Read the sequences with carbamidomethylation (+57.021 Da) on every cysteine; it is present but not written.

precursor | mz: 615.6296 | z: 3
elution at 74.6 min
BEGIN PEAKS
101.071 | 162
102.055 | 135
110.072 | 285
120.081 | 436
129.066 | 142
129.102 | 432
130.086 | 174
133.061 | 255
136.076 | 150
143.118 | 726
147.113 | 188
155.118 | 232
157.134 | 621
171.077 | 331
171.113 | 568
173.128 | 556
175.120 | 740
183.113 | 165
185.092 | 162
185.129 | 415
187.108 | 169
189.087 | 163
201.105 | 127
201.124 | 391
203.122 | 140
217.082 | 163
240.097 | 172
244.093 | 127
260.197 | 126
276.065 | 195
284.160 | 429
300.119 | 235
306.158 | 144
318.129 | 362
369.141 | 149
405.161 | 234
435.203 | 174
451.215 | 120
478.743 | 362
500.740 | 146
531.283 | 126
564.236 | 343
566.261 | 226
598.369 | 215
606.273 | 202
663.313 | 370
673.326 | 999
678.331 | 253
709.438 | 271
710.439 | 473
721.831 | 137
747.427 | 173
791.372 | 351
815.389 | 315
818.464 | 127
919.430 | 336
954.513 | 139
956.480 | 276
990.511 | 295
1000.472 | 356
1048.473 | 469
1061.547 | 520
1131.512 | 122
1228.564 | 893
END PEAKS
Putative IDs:
- ISTTDVPMGQHNFQNR 99%
PTMs: none
Elemental formula: C77H121N25O26S
Mass error: +1.9 ppm
Share of listed intensity explained: 35%
Bonds covered: 8 of 15
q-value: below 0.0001
Source protein: Adenylate cyclase type 2 (ADCY2, Q08462)
Residues: 523-538
Neutral mass: 1843.867 Da
Order not fixed by the main ion series: I1-S2, D5-V6, G9-Q10, N12-N15
Ions assigned:
y1	175.120
y5	678.331
y6	815.389
y8	1000.472
y8 2+	500.740
y9	1131.512
y9 2+	566.261
y10	1228.564
y12 2+	721.831
b2	201.124
y10-NH3 2+	606.273
b2-H2O	183.113
b3-H2O	284.160
a2	173.128
TTD-H2O internal	300.119
TTD internal	318.129
STTD internal	405.161
immonium Q	101.071
immonium H	110.072
immonium F	120.081
Probably co-isolated: AVAGDASESALLK (2+), giving y1 147.113, b2 171.113, y2 260.197, y7 747.427, y8 818.464, y10 990.511, y11 1061.547

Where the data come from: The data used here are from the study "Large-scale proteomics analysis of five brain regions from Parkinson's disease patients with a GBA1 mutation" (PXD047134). Sample origin: Homo sapiens. Proteins were digested with trypsin. Acquired on Q Exactive HF with HCD.